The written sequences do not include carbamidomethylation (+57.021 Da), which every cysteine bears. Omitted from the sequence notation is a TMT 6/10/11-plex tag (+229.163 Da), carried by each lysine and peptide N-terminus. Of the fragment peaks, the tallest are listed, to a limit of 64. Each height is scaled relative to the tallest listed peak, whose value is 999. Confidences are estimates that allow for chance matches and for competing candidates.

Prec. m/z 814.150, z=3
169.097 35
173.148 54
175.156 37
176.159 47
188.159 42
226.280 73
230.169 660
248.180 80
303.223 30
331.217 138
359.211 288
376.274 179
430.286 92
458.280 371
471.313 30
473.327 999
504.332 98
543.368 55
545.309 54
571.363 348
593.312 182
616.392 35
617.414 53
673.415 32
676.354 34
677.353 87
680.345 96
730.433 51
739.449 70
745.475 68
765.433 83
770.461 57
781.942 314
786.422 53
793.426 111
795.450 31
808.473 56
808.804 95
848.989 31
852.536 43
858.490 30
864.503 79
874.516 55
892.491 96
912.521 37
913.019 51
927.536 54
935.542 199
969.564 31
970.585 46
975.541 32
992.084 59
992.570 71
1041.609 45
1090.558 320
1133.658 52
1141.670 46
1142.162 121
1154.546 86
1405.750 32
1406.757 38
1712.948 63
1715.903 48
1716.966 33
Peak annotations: 376.274 y1 | 504.332 y2 | 617.414 y3 | 745.475 y4 | 874.516 y5 | 616.392 y6^2+ | 673.415 y7^2+ | 730.433 y8^2+ | 935.542 y12^2+ | 992.084 y13^2+ | 1041.609 y14^2+ | 359.211 b1 | 458.280 b2 | 571.363 b3 | 739.449 b5 | 852.536 b6 | 912.521 b12^2+ | 331.217 a1 | 430.286 a2 | 543.368 a3 | 808.473 parent-NH3^3+ | 230.169 cleaved tag | 808.804 parent-NH3^3+ isotope | 913.019 b12^2+ isotope
Putative peptide: EVLPALENNKEQIQK (confidence 0.99)
Monoisotopic mass: 2439.4306 Da
Backbone bonds with an ion: 13 of 14
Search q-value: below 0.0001
Taxon: Homo sapiens
Precursor neutral mass: 2439.428 Da

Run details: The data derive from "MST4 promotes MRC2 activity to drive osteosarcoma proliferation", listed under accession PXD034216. organism=Homo sapiens. Sample details: strain: SaOS-2; material: osteosarcoma cells; tmt mix: MST4 overexpression and empty vector control, three replicates each. The enzyme used for digestion was trypsin. Instrument and fragmentation method: Orbitrap Fusion, HCD.